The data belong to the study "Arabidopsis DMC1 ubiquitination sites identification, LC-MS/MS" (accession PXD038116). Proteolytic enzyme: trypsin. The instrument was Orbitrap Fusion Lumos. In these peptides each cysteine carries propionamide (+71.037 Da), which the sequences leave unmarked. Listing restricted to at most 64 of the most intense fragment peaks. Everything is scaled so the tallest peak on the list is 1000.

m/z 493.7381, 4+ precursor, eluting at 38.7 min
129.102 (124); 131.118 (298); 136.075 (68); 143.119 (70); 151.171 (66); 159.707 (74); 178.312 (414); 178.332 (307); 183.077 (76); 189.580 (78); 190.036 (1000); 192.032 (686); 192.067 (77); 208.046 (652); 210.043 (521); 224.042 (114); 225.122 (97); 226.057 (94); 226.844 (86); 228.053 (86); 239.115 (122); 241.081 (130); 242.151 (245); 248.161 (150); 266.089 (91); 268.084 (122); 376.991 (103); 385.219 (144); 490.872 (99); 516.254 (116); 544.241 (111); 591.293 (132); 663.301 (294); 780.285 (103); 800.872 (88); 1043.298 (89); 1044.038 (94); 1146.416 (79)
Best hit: LQEAGIHTCNGLM[Oxidation]MHTK selected as M+1
Confidence: 70%
Also possible: LQEAGIHTCNGLMM[Oxidation]HTK selected as M+1 - 15%
Measured neutral mass: 1970.923 Da (M+1 peak)
What each peak is under the best match:
129.102 (124) = y1-H2O; 131.118 (298) = ?; 136.075 (68) = ?; 143.119 (70) = ?; 151.171 (66) = ?; 159.707 (74) = ?; 178.312 (414) = ?; 178.332 (307) = ?; 183.077 (76) = ?; 189.580 (78) = ?; 190.036 (1000) = ?; 192.032 (686) = ?; 192.067 (77) = ?; 208.046 (652) = ?; 210.043 (521) = ?; 224.042 (114) = ?; 225.122 (97) = b2-NH3; 226.057 (94) = ?; 226.844 (86) = ?; 228.053 (86) = ?; 239.115 (122) = ?; 241.081 (130) = ?; 242.151 (245) = b2; 248.161 (150) = y2; 266.089 (91) = ?; 268.084 (122) = ?; 376.991 (103) = ?; 385.219 (144) = y3; 490.872 (99) = ?; 516.254 (116) = y4; 544.241 (111) = ?; 591.293 (132) = ?; 663.301 (294) = y5; 780.285 (103) = ?; 800.872 (88) = y14²⁺; 1043.298 (89) = ?; 1044.038 (94) = ?; 1146.416 (79) = ?